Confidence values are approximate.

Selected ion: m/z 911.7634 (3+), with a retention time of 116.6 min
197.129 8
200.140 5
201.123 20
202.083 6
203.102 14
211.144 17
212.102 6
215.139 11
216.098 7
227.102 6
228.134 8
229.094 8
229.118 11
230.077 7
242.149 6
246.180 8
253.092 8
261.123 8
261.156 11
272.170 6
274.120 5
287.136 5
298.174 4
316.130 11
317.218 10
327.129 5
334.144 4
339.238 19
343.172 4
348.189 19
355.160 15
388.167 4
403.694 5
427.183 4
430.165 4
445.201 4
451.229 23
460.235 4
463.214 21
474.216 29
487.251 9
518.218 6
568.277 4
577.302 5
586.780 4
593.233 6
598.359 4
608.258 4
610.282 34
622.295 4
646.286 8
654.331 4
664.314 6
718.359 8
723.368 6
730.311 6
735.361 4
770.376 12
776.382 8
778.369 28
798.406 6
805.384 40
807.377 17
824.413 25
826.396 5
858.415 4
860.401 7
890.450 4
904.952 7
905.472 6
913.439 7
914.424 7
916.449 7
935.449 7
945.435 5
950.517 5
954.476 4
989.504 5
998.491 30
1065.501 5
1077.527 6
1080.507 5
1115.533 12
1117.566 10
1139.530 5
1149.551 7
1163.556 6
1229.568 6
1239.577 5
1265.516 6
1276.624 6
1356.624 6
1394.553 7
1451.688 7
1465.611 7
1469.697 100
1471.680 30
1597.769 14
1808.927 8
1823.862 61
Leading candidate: TTMSNNNYPIKPQEYQTIFDSNK (0.99)
Modified residues: none
Elemental formula: C119H181N31O41S
Theoretical neutral mass: 2732.2752 Da
Explained intensity: 36%
Protein's organism: Schistosoma mansoni
Measured neutral mass: 2732.268 Da
Order not fixed by the main ion series: S4-I10, P12-E14, Y15-Q16, N22-K23
Assigned peaks:
203.102: b2
261.156: y2
316.130: b3-H2O
334.144: b3
339.238: int. PIK
348.189: y3
355.160: int. PQE
430.165: int. SNNN
445.201: y4-H2O
463.214: y4
610.282: y5
646.286: int. PQEYQ
723.368: y6
807.377: y7-NH3
824.413: y7
935.449: y8-NH3
1115.533: y9
1451.688: y12-H2O
1469.697: y12
1471.680: b13-H2O
1597.769: y13

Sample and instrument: The sample was taken from Schistosoma mansoni. Proteolytic enzyme: trypsin.